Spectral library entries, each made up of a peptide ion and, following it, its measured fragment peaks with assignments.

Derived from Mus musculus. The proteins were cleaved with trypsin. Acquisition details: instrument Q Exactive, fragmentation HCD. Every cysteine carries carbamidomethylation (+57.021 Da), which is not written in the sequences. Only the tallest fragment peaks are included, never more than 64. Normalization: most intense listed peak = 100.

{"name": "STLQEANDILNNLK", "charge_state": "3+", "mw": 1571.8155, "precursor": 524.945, "m_z": [110.071, 116.070, 120.081, 129.102, 130.086, 131.117, 133.085, 136.075, 143.081, 147.112, 161.091, 169.132, 171.076, 172.133, 175.118, 186.087, 187.143, 189.086, 199.180, 200.138, 201.123, 204.745, 204.758, 215.138, 225.123, 228.134, 229.092, 230.077, 241.081, 242.149, 245.404, 258.108, 258.144, 260.196, 284.086, 284.159, 300.276, 301.185, 302.170, 302.873, 325.150, 342.176, 371.192, 374.239, 412.218, 416.380, 427.266, 430.158, 430.228, 455.259, 471.255, 488.281, 540.200, 541.260, 559.216, 559.270, 584.340, 601.310, 601.365, 697.419, 714.448, 829.475, 859.369, 1020.724], "y": [6, 16, 19, 18, 12, 4, 11, 12, 10, 13, 13, 6, 6, 5, 10, 5, 8, 17, 5, 5, 9, 85, 10, 6, 6, 21, 18, 11, 7, 19, 5, 11, 5, 12, 5, 22, 4, 5, 7, 12, 5, 34, 7, 8, 5, 4, 8, 5, 9, 6, 8, 43, 5, 7, 5, 13, 8, 5, 100, 4, 13, 9, 6, 4], "assignment": ["", "", "", "y_1-H2O", "y_1-NH3", "", "", "", "", "y_1", "a_2", "", "b_2-H2O", "", "", "internal AN", "internal TL-CO", "b_2", "", "internal LN-CO", "", "", "", "internal TL", "", "internal LN", "internal NN", "internal ND", "", "internal LQ", "", "internal QE", "", "y_2", "", "b_3-H2O", "", "y_5++", "b_3", "", "", "internal LNN", "internal LQE", "y_3", "b_4-H2O", "", "", "internal EAND", "b_4", "internal ILNN", "y_4-NH3", "y_4", "", "b_5-H2O", "", "b_5", "y_5-NH3", "", "y_5", "y_6-NH3", "y_6", "y_7", "b_8", ""]}
Estimated probability: 99%

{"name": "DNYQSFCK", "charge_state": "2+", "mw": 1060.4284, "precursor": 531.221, "m_z": [84.045, 84.081, 86.097, 87.055, 88.039, 101.071, 104.107, 110.071, 120.080, 129.102, 130.086, 133.043, 136.075, 141.102, 143.045, 147.112, 165.102, 167.045, 169.096, 170.055, 175.118, 181.096, 185.055, 185.164, 195.039, 202.081, 204.684, 207.112, 212.066, 213.050, 213.159, 230.076, 250.118, 261.086, 272.105, 288.097, 289.132, 290.116, 292.128, 307.142, 308.105, 313.081, 321.158, 330.107, 348.118, 363.165, 375.129, 376.112, 393.139, 395.137, 447.252, 454.211, 495.776, 541.243, 550.263, 611.325, 651.289, 652.274, 665.290, 669.301, 736.326, 832.363, 849.410, 893.492], "y": [12, 38, 59, 5, 75, 10, 7, 12, 20, 39, 31, 44, 100, 11, 13, 39, 8, 5, 8, 7, 10, 17, 52, 26, 22, 26, 21, 7, 21, 28, 15, 92, 5, 5, 6, 7, 16, 10, 18, 100, 8, 6, 6, 19, 31, 7, 8, 14, 15, 9, 5, 26, 7, 77, 7, 7, 14, 42, 5, 21, 12, 24, 10, 13], "assignment": ["immonium Q-NH3", "immonium K-NH3", "", "immonium N", "a_1", "immonium Q", "", "", "immonium F", "y_1-H2O", "y_1-NH3", "immonium C(cam)", "immonium Y", "", "", "y_1", "", "", "", "", "", "", "", "", "", "a_2", "", "", "b_2-H2O", "b_2-NH3", "", "b_2", "", "", "", "", "y_2-H2O", "y_2-NH3", "internal YQ", "y_2", "internal FC", "", "", "", "", "internal QSF", "b_3-H2O", "b_3-NH3", "b_3", "internal SFC", "", "y_3", "", "y_4", "", "", "y_5-H2O", "y_5-NH3", "", "y_5", "", "y_6", "", ""]}
Estimated probability: 99%

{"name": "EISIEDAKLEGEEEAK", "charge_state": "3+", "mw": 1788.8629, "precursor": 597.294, "m_z": [129.065, 129.102, 130.086, 136.075, 147.112, 155.117, 159.076, 170.117, 171.076, 173.128, 175.118, 187.071, 197.128, 200.138, 201.123, 202.085, 215.138, 218.149, 225.122, 232.140, 242.149, 243.133, 245.076, 259.091, 265.117, 293.112, 312.154, 316.113, 329.181, 331.207, 379.216, 422.154, 432.255, 476.234, 516.763, 531.324, 539.282, 552.282, 557.292, 567.287, 609.795, 637.304, 642.359, 659.383, 662.297, 665.310, 674.316, 680.371, 725.395, 772.465, 774.376, 778.311, 791.339, 837.446, 901.508, 904.423, 919.429, 951.487, 1030.550, 1032.519, 1066.498, 1080.530, 1103.558, 1347.623], "y": [19, 69, 15, 75, 17, 10, 12, 7, 6, 72, 19, 10, 38, 18, 26, 9, 100, 28, 12, 11, 6, 26, 7, 9, 61, 54, 14, 9, 8, 8, 9, 27, 31, 8, 9, 38, 7, 13, 8, 14, 11, 7, 9, 50, 29, 19, 29, 16, 8, 36, 22, 8, 28, 8, 58, 42, 6, 28, 15, 12, 12, 6, 6, 6], "assignment": ["", "y_1-H2O", "y_1-NH3", "", "y_1", "", "", "", "", "", "", "", "", "y_2-H2O", "y_2-NH3", "", "a_2", "y_2", "b_2-H2O", "", "", "b_2", "", "", "", "", "b_3-H2O", "internal EDA", "y_3-H2O", "", "", "", "", "y_4", "y_9++", "", "", "y_10++", "", "", "y_11++", "", "", "", "y_6", "y_12-H2O++", "y_12++", "", "", "", "y_14++", "", "y_7", "", "", "y_8", "", "", "", "y_9", "", "", "y_10", "y_12"]}
Estimated probability: 99%

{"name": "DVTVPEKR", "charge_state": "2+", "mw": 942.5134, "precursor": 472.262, "m_z": [70.066, 72.081, 74.060, 81.044, 84.045, 84.081, 86.097, 88.039, 101.071, 102.055, 104.107, 110.071, 112.087, 115.086, 127.086, 129.066, 129.102, 130.086, 136.075, 142.086, 147.112, 155.117, 158.092, 169.096, 173.128, 175.118, 183.112, 187.107, 199.107, 201.123, 206.078, 206.092, 206.100, 206.109, 206.117, 215.102, 227.102, 252.154, 262.150, 265.157, 267.115, 270.144, 271.128, 272.123, 286.187, 298.139, 302.875, 303.213, 314.691, 316.149, 355.197, 365.215, 369.212, 397.207, 432.256, 447.229, 511.296, 512.281, 529.308, 562.259, 628.376, 685.397, 729.349, 729.423], "y": [12, 31, 6, 2, 4, 9, 15, 3, 2, 3, 3, 10, 2, 1, 5, 2, 12, 2, 1, 5, 3, 2, 2, 4, 26, 24, 3, 100, 2, 7, 9, 4, 3, 3, 2, 33, 4, 1, 5, 20, 1, 3, 2, 2, 2, 39, 2, 31, 3, 24, 2, 2, 3, 6, 2, 2, 1, 8, 90, 1, 15, 2, 2, 45], "assignment": ["immonium P", "immonium V", "immonium T", "", "immonium E-H2O", "immonium K-NH3", "", "a_1", "", "immonium E", "", "", "immonium R-NH3", "", "", "", "", "", "", "", "", "", "y_1-NH3", "", "internal VT-CO", "y_1", "internal VT-H2O", "a_2", "internal PE-CO", "internal VT", "", "", "", "", "", "b_2", "internal PE", "", "", "y_4++", "", "", "", "", "y_2-NH3", "b_3-H2O", "", "y_2", "y_5++", "b_3", "internal PEK", "y_6++", "", "b_4-H2O", "y_3", "", "y_4-H2O", "", "y_4", "", "y_5", "", "", "y_6"]}
Estimated probability: 99%

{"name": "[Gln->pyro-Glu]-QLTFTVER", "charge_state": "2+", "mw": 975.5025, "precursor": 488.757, "m_z": [70.065, 72.081, 74.060, 84.045, 84.081, 86.097, 87.044, 89.060, 99.044, 101.071, 102.055, 102.091, 103.039, 104.107, 110.071, 112.087, 116.070, 120.080, 127.075, 128.107, 129.102, 133.085, 136.075, 147.112, 157.085, 158.092, 173.128, 175.118, 177.111, 197.128, 201.111, 201.123, 203.117, 221.128, 225.122, 229.118, 231.111, 245.137, 249.122, 263.138, 269.123, 280.165, 287.134, 302.871, 303.179, 304.161, 308.159, 317.171, 326.170, 332.160, 367.694, 403.229, 427.233, 453.232, 460.251, 486.266, 504.276, 514.261, 556.274, 633.334, 651.344, 686.477, 734.378, 752.389], "y": [18, 10, 40, 8, 3, 51, 5, 16, 3, 3, 7, 6, 14, 8, 3, 3, 3, 89, 19, 4, 5, 19, 3, 3, 11, 3, 6, 39, 4, 17, 10, 6, 3, 35, 10, 3, 6, 5, 8, 23, 6, 3, 7, 5, 3, 24, 6, 5, 15, 6, 4, 37, 15, 8, 4, 5, 100, 3, 5, 9, 33, 3, 3, 7], "assignment": ["", "immonium V", "immonium T", "a_1", "", "immonium L/I", "", "", "", "immonium Q", "immonium E", "", "", "", "", "immonium R-NH3", "", "immonium F", "", "", "", "", "", "", "", "y_1-NH3", "internal TV-CO", "y_1", "", "a_2", "", "internal TV", "", "internal TF-CO", "b_2", "internal VE", "internal TF-H2O", "", "internal TF", "", "", "", "y_2-NH3", "", "", "y_2", "b_3-H2O", "y_5-H2O++", "b_3", "", "y_6-H2O++", "y_3", "", "", "", "y_4-H2O", "y_4", "", "b_5-H2O", "y_5-H2O", "y_5", "", "y_6-H2O", "y_6"]}
Estimated probability: 99%